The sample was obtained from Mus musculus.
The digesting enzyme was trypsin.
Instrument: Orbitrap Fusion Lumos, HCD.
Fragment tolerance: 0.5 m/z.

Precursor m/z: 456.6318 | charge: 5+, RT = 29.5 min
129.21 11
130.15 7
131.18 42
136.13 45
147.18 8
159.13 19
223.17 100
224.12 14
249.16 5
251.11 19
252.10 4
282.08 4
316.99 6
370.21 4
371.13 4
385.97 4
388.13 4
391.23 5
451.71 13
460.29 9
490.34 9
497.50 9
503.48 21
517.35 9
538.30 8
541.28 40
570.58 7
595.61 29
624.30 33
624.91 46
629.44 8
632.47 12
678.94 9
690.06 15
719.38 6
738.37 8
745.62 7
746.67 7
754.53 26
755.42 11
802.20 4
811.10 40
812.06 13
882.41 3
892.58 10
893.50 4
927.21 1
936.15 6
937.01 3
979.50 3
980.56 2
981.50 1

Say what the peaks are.
147.18: y1+, 719.38: y6+, 882.41: y7+, 979.50: y8+, 490.34: y8++, 690.06: y11++, 460.29: y11+++, 754.53: y12++, 503.48: y12+++, 811.10: y13++, 541.28: y13+++, 892.58: y14++, 595.61: y14+++, 936.15: y15++, 624.30: y15+++, 678.94: y16+++, 159.13: b2+, 129.21: y1-H2O+, 391.23: b4-H2O+, 131.18: a2+, 632.47: y5+ or y10++, 136.13: Y immonium, 980.56: y8+ isotope

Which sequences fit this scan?
* SASYSYLEDRKPYSSRLEK [0.99]

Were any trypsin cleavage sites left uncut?
The peptide has 2, after R10 and R16.

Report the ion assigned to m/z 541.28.
Ion y13+++ is the peak at m/z 541.28: the last 13 residues (LEDRKPYSSRLEK), charge 3+.

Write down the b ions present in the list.
b2.

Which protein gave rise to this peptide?
Protein phosphatase 1 regulatory subunit 12A (Ppp1r12a, Q9DBR7), residues 907 to 925.